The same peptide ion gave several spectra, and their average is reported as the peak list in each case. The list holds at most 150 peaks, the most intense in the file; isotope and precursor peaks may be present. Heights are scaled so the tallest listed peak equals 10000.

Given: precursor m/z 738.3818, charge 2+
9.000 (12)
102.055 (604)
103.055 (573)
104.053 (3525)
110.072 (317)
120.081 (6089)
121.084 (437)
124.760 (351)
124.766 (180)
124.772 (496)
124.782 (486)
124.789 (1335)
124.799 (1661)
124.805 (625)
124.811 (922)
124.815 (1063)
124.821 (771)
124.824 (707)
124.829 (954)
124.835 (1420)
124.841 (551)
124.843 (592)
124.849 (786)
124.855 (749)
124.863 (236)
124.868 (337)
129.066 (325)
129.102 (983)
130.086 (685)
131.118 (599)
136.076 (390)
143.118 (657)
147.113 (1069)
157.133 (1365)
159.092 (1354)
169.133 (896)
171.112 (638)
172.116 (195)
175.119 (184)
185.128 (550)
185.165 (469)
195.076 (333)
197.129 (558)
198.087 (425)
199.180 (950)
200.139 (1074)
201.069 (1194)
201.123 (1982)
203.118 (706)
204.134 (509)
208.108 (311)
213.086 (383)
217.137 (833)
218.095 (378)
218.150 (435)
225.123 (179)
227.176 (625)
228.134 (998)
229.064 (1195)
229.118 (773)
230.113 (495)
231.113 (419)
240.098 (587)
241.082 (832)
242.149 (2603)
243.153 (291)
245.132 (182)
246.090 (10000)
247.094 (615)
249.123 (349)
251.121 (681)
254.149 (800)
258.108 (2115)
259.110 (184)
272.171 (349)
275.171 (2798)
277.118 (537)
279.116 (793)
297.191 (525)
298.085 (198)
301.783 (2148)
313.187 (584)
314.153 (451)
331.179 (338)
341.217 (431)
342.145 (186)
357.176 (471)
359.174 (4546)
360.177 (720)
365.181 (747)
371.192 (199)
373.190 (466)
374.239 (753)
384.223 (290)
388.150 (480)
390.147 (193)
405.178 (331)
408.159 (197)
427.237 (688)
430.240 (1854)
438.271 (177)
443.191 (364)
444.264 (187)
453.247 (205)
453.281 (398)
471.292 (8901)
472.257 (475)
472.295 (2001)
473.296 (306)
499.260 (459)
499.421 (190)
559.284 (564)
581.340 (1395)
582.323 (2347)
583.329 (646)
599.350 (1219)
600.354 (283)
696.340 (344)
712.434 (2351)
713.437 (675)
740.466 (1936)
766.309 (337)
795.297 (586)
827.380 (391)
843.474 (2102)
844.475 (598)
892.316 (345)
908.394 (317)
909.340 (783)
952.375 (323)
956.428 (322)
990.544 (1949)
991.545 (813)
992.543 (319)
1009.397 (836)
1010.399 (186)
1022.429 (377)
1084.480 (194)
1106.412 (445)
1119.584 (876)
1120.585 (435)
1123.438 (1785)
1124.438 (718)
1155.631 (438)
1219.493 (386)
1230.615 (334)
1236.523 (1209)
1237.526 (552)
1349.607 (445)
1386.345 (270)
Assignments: 102.055 imm(E); 104.053 imm(M); 120.081 imm(F); 121.084 imm(F) isotope; 129.102 y1-H2O; 130.086 y1-NH3; 147.113 y1; 200.139 y2-H2O; 201.123 a2; 218.150 y2; 228.134 int VGA; 229.118 b2; 254.149 int PVG; 275.171 y3; 357.176 b3; 371.192 int IQE; 373.190 int MIQ; 374.239 y4; 390.147 int EFM-H2O; 405.178 int QEF; 408.159 int EFM; 438.271 int IQPV; 471.292 y5; 472.295 y5 isotope; 473.296 y5 2nd isotope; 582.323 y6-NH3; 583.329 y6-NH3 isotope; 599.350 y6; 600.354 y6 isotope; 712.434 y7; 713.437 y7 isotope; 843.474 y8; 844.475 y8 isotope; 990.544 y9; 991.545 y9 isotope; 992.543 y9 2nd isotope; 1119.584 y10; 1120.585 y10 isotope; 1230.615 y11-NH3
Possible peptides:
1. DIQEFMIQPVGAK (0.99)
From protein: Enolase (eno, P0A6P9)
Position in protein: 165-177
Protein's organism: Escherichia coli
Order not shown by the fragments: D1-I2

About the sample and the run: organism=Escherichia coli. Frag. method: HCD.